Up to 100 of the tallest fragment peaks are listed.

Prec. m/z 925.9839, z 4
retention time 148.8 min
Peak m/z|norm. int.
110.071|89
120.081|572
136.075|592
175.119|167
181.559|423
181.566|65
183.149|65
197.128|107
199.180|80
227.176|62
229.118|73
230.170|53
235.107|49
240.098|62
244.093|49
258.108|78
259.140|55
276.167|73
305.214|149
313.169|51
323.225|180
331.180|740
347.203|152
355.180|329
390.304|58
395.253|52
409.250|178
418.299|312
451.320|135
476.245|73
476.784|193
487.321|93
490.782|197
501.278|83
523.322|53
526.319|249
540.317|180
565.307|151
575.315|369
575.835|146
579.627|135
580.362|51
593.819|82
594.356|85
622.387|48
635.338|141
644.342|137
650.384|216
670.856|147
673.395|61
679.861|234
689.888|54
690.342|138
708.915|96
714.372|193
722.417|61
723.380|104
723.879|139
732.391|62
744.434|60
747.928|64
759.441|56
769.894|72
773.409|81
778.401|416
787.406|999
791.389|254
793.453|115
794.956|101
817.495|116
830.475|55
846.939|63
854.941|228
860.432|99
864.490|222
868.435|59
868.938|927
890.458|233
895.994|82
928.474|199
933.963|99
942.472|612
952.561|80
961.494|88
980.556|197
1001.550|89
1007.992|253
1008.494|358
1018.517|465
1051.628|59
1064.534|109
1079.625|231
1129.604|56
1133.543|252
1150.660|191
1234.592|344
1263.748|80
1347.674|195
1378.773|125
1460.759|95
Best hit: [TMTpro]-FAAQAAHQGTASQYFMLLLLTDGAVTDVEATR
Confidence: confident
Monoisotopic mass: 3699.8891 Da | Precursor error: +4.7 ppm | Bond coverage: 30 of 31 | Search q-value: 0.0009 | Protein: Copine-1 (CPNE1, Q99829) | Residues: 401-432 | Taxon: Homo sapiens | Measured neutral mass: 3699.906 Da | Residues whose order the peaks leave open: F1-A2
Ions assigned:
  110.071 immonium H
  120.081 immonium F
  136.075 immonium Y
  175.119 y1
  199.180 int(LL-CO)
  227.176 int(LL)
  229.118 int(VE)
  244.093 int(DGA)
  259.140 y2-NH3
  276.167 y2
  305.214 tag ion
  347.203 y3
  476.245 y4
  501.278 b7++
  523.322 b2
  565.307 b8++
  575.315 y5
  593.819 b9++
  594.356 b3
  635.338 b10-H2O++
  644.342 b10++
  670.856 b11-H2O++
  679.861 b11++
  690.342 y6
  714.372 b12-H2O++
  722.417 b4
  723.380 b12++
  723.879 b12++ isotope
  778.401 b13-H2O++
  787.406 b13++
  791.389 y7
  793.453 b5
  860.432 b14-NH3++
  864.490 b6
  868.938 b14++
  890.458 y8
  933.963 b15-NH3++
  942.472 b15++
  961.494 y9
  1001.550 b7
  1007.992 b16++
  1008.494 b16++ isotope
  1018.517 y10
  1064.534 b17++
  1129.604 b8
  1133.543 y11
  1234.592 y12
  1347.674 y13
  1460.759 y14

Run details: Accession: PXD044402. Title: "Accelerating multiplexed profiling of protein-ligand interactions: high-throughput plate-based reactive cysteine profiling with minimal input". The sample originates from Homo sapiens. Sample details: strain: HEK293T; material: cell lysate; extract: DBIA-labelled cysteine peptides, streptavidin enrichment. Proteins were proteolysed with trypsin. Mass spectrometer Orbitrap Eclipse, fragmentation HCD.